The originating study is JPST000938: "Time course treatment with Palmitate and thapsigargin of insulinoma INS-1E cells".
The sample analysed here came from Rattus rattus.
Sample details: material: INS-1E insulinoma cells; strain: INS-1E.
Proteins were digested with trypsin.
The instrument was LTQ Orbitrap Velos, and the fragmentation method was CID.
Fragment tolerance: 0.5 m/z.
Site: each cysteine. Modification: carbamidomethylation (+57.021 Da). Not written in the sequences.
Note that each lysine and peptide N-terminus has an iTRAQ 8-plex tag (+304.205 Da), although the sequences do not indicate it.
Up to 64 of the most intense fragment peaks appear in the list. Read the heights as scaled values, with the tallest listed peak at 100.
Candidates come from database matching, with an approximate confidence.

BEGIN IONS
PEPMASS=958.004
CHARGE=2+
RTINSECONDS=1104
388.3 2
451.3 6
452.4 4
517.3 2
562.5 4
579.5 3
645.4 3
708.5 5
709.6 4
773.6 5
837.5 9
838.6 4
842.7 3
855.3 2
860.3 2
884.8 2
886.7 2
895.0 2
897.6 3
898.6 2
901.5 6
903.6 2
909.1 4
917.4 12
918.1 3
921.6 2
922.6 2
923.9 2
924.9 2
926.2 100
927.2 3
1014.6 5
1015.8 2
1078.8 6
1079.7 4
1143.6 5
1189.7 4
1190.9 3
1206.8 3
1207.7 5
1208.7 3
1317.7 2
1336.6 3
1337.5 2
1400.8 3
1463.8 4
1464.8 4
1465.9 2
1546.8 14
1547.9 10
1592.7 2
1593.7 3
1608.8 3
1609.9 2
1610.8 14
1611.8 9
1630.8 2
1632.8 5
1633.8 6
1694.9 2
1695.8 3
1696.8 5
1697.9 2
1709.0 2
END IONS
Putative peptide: M[Oxidation]EQQQLEEQK (0.90)
Modifications: oxidation on M1; Explained intensity: 14%; Backbone bonds with an ion: 5 of 9; Order not shown by the fragments: E2-Q3, Q4-E7
Marked peaks: {"b4 or y4": 837.5, "y1": 451.3, "b7": 1207.7, "y3": 708.5, "y9": 1463.8, "y2-NH3": 562.5, "b7 iso1": 1208.7, "b8": 1336.6, "y7": 1206.8, "y2": 579.5, "y8-NH3": 1317.7, "b8 iso1": 1337.5}